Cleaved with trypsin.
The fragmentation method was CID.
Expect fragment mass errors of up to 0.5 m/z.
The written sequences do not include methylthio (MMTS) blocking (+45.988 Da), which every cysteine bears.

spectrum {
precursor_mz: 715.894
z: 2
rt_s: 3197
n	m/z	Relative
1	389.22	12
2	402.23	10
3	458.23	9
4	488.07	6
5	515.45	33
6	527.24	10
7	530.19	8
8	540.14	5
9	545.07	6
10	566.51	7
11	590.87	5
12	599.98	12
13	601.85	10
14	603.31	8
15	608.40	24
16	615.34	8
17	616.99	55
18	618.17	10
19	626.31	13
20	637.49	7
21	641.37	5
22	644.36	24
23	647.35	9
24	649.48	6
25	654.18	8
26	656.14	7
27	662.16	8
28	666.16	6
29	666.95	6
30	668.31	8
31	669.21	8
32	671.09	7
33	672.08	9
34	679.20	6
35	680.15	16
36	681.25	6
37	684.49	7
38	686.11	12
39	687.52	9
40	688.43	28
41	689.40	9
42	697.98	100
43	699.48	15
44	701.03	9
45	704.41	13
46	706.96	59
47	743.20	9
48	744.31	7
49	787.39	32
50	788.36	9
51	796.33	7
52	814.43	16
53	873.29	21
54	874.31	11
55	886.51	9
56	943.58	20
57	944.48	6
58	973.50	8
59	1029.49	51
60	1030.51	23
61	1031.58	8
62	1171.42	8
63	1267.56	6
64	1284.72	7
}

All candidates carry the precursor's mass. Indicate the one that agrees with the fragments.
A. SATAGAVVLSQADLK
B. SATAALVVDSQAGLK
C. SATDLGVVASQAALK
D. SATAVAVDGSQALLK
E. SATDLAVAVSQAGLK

Choice C (SATDLGVVASQAALK). In terms of matched b and y ions, the counts are 4 for A, 7 for B, 16 for C, 4 for D and 6 for E.

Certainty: near certain, 99%
Marked peaks:
ion	m/z
y4	402.23
b6-H2O	527.24
y5	530.19
b7-H2O	626.31
b7	644.36
y7	688.43
y7 iso1	689.40
prec-H2O 2+	706.96
y8	787.39
y8 iso1	788.36
b9-H2O	796.33
b9	814.43
y9	886.51
y10	943.58
y10 iso1	944.48
b11	1029.49
b11 iso1	1030.51
b14-NH3	1267.56
b14	1284.72